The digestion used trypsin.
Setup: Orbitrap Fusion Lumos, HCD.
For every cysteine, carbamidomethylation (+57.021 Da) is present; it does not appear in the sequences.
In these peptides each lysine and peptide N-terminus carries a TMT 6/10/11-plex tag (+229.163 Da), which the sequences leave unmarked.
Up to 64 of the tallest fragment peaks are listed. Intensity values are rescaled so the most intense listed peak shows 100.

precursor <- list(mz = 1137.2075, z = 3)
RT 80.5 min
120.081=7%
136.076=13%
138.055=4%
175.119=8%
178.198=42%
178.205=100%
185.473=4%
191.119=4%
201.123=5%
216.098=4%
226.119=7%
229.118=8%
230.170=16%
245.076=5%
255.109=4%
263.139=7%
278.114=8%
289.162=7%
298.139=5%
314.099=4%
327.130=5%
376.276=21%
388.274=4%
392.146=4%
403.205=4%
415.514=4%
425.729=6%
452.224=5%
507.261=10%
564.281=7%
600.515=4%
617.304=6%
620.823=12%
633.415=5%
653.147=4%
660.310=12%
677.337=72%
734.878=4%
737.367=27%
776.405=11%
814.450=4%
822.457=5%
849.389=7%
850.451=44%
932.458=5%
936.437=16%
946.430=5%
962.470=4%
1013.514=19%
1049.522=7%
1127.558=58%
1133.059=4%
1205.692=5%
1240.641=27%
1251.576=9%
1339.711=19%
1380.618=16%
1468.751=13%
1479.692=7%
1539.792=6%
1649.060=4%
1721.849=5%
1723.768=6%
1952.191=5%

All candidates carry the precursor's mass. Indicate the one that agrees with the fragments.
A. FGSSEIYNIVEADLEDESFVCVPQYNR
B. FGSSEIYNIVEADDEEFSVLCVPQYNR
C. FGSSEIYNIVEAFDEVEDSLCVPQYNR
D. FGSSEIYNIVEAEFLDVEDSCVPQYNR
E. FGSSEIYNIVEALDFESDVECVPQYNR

Answer: C (FGSSEIYNIVEAFDEVEDSLCVPQYNR).

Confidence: near certain, 99%
Marked peaks: 175.119 [y1 +R] | 289.162 [y2 +N] | 452.224 [y3 +Y] | 677.337 [y5 +PQ] | 776.405 [y6 +V] | 936.437 [y7 +C] | 1049.522 [y8 +L] | 1251.576 [y10 +DS] | 1380.618 [y11 +E] | 1479.692 [y12 +V] | 1723.768 [y14 +DE] | 737.367 [b5] | 850.451 [b6 +I] | 1013.514 [b7 +Y] | 1127.558 [b8 +N] | 1240.641 [b9 +I] | 1339.711 [b10 +V] | 1468.751 [b11 +E] | 1539.792 [b12 +A] | 660.310 [y5-NH3] | 822.457 [a6] | 201.123 [SL internal] | 226.119 [PQ internal] | 229.118 [VE internal] | 245.076 [DE internal] | 278.114 [YN internal] | 392.146 [FDE internal] | 120.081 [immonium F] | 136.076 [immonium Y] | 230.170 [intact tag]